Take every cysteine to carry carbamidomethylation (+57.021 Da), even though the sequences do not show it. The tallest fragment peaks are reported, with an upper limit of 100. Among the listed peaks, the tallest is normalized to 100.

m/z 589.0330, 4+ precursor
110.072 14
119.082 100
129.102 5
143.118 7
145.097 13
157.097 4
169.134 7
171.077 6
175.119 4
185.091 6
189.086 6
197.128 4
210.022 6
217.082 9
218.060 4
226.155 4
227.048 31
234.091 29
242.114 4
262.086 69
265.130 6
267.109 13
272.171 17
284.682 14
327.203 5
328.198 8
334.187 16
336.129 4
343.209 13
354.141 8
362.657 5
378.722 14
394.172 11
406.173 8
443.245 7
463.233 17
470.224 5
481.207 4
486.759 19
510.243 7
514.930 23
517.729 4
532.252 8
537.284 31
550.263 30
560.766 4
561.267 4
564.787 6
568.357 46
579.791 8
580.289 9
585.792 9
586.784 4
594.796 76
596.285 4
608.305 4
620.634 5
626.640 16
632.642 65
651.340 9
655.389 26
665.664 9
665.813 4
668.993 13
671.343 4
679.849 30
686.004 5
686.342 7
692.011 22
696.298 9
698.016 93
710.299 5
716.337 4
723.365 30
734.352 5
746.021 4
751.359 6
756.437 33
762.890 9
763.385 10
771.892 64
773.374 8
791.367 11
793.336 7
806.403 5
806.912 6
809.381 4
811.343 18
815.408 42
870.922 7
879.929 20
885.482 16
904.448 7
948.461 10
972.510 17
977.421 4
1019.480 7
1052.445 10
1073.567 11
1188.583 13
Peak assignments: 175.12 = y1, 272.17 = y2, 343.21 = y3, 568.36 = y5, 284.68 = y5^2+, 655.39 = y6, 328.20 = y6^2+, 756.44 = y7, 378.72 = y7^2+, 885.48 = y8, 443.25 = y8^2+, 972.51 = y9, 486.76 = y9^2+, 1073.57 = y10, 537.28 = y10^2+, 1188.58 = y11, 594.80 = y11^2+, 651.34 = y12^2+, 679.85 = y13^2+, 723.37 = y14^2+, 771.89 = y15^2+, 514.93 = y15^3+, 815.41 = y16^2+, 879.93 = y17^2+, 948.46 = y18^2+, 632.64 = y18^3+, 665.66 = y19^3+, 698.02 = y20^3+, 751.36 = y21^3+, 262.09 = b2, 362.66 = b6^2+, 811.34 = b7, 406.17 = b7^2+, 1052.45 = b10, 585.79 = y11-H2O^2+, 671.34 = y13-NH3^2+, 762.89 = y15-H2O^2+, 763.39 = y15-NH3^2+, 806.40 = y16-H2O^2+, 870.92 = y17-H2O^2+, 793.34 = b7-H2O, 977.42 = b9-H2O, 234.09 = a2, 157.10 = int(SP-CO), 169.13 = int(PV-CO), 171.08 = int(TS-H2O), 185.09 = int(SP), 189.09 = int(TS), 197.13 = int(PV), 217.08 = int(ES), 226.16 = int(PK), 242.11 = int(PSG), 267.11 = int(HE), 334.19 = int(PVH), 336.13 = int(HES-H2O), 354.14 = int(HES), 463.23 = int(PVHE), 470.22 = int(PSGID), 550.26 = int(PVHES), 110.07 = imm(H)
Peptide: TCPVHESPSGIDTSETSPKAPR (confidence 0.99)
Calculated monoisotopic mass: 2352.1016 Da
Mass error: +0.6 ppm
Matched intensity: 74%
Cleavages seen: 20 of 21
Residues the ladder does not order: P18-K19

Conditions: Fragmentation was done with HCD. Origin: chemical peptide synthesis.